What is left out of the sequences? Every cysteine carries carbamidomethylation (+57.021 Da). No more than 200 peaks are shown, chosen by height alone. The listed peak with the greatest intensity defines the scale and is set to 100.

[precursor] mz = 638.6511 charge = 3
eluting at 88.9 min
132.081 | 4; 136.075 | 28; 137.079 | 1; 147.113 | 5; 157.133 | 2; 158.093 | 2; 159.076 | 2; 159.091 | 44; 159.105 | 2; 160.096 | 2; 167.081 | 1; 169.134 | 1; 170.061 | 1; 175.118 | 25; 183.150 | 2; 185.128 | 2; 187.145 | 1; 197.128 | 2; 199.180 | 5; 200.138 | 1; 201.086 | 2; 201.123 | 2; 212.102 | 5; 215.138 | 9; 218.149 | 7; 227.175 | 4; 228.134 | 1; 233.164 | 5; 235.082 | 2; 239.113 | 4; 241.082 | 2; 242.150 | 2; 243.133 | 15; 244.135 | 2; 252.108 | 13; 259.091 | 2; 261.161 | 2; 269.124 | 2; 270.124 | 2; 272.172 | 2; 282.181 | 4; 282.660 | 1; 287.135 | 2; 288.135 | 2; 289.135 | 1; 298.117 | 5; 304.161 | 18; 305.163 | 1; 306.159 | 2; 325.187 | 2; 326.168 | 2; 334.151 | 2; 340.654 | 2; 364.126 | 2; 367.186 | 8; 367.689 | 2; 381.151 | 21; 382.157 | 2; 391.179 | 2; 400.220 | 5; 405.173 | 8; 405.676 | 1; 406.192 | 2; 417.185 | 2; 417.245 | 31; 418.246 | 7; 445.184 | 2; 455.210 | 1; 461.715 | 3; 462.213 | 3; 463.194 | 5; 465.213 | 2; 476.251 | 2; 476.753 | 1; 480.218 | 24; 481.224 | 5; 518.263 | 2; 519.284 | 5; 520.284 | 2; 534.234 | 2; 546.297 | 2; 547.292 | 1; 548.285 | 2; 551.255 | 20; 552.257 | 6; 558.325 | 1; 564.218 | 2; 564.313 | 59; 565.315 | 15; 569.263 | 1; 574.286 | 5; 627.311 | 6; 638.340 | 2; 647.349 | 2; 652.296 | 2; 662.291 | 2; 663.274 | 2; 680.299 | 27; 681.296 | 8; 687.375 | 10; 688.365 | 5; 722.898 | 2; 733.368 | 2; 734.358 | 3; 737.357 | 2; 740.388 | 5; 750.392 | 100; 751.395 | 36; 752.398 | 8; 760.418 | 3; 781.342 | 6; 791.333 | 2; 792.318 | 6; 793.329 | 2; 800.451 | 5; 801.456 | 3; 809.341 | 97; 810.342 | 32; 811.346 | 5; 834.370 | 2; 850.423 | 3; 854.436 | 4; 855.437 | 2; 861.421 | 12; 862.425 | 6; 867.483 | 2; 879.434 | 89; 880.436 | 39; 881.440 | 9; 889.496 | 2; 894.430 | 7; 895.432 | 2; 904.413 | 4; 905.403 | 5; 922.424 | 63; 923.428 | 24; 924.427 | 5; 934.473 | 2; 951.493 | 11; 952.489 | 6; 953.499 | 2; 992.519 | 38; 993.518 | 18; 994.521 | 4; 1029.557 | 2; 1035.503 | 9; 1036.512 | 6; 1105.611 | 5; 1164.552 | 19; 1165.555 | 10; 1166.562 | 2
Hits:
#1 NHEVAEELLEWFLER	0.99
PTMs: none | Molecular formula: C87H128N22O27 | Theoretical neutral mass: 1912.9319 Da | Matched intensity: 84% | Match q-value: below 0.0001 | Protein match: Clathrin heavy chain (100114717, A0A7M7LK07) | Location: 1546-1560
What each peak is: 158.09 -> y(1)-NH3; 159.09 -> W immonium; 160.10 -> W immonium isotope; 175.12 -> y(1); 199.18 -> internal-LL-CO; 201.09 -> internal-AE; 215.14 -> internal-EL-CO; 227.18 -> internal-LL; 233.16 -> internal-FL-CO; 235.08 -> b(2)-NH3; 241.08 -> internal-EE-H2O; 243.13 -> internal-EL; 244.14 -> internal-EL isotope; 252.11 -> b(2); 259.09 -> internal-EE; 261.16 -> internal-FL; 282.66 -> y(4)^2+; 287.14 -> y(2)-NH3; 304.16 -> y(2); 305.16 -> y(2) isotope; 306.16 -> internal-WF-CO; 334.15 -> internal-WF; 340.65 -> b(6)^2+; 364.13 -> b(3)-NH3; 367.19 -> y(5)-NH3^2+; 367.69 -> y(5)-NH3^2+ isotope; 381.15 -> b(3); 382.16 -> b(3) isotope; 400.22 -> y(3)-NH3; 405.17 -> b(7)^2+; 405.68 -> b(7)^2+ isotope; 417.25 -> y(3); 418.25 -> y(3) isotope; 461.72 -> b(8)^2+; 462.21 -> b(8)^2+ isotope; 463.19 -> b(4)-NH3; 480.22 -> b(4); 481.22 -> b(4) isotope; 518.26 -> b(9)^2+; 534.23 -> b(5)-NH3; 546.30 -> y(4)-H2O; 547.29 -> y(4)-NH3; 551.26 -> b(5); 552.26 -> b(5) isotope; 564.31 -> y(4); 565.32 -> y(4) isotope; 662.29 -> b(6)-H2O; 663.27 -> b(6)-NH3; 680.30 -> b(6); 681.30 -> b(6) isotope; 733.37 -> y(5)-NH3; 750.39 -> y(5); 751.40 -> y(5) isotope; 752.40 -> y(5) 2nd isotope; 781.34 -> a(7); 791.33 -> b(7)-H2O; 792.32 -> b(7)-NH3; 809.34 -> b(7); 810.34 -> b(7) isotope; 811.35 -> b(7) 2nd isotope; 861.42 -> y(6)-H2O; 862.43 -> y(6)-H2O isotope; 879.43 -> y(6); 880.44 -> y(6) isotope; 881.44 -> y(6) 2nd isotope; 894.43 -> a(8); 895.43 -> a(8) isotope; 904.41 -> b(8)-H2O; 905.40 -> b(8)-NH3; 922.42 -> b(8); 923.43 -> b(8) isotope; 924.43 -> b(8) 2nd isotope; 992.52 -> y(7); 993.52 -> y(7) isotope; 994.52 -> y(7) 2nd isotope; 1035.50 -> b(9); 1036.51 -> b(9) isotope; 1105.61 -> y(8); 1164.55 -> b(10); 1165.56 -> b(10) isotope; 1166.56 -> b(10) 2nd isotope
Probably mixed in: LPAIYEIYPNLFFDAK, 3+, precursor 638.67. Ions: 147.11 -> y(1); 218.15 -> y(2); 282.18 -> b(3); 558.33 -> b(5); 627.31 -> y(5); 800.45 -> b(7); 854.44 -> y(7); 951.49 -> y(8)

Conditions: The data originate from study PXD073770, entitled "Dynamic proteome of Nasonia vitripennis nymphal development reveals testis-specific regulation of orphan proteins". Sample organism: Nasonia vitripennis. The digest was prepared with trypsin. Acquired on Q Exactive HF.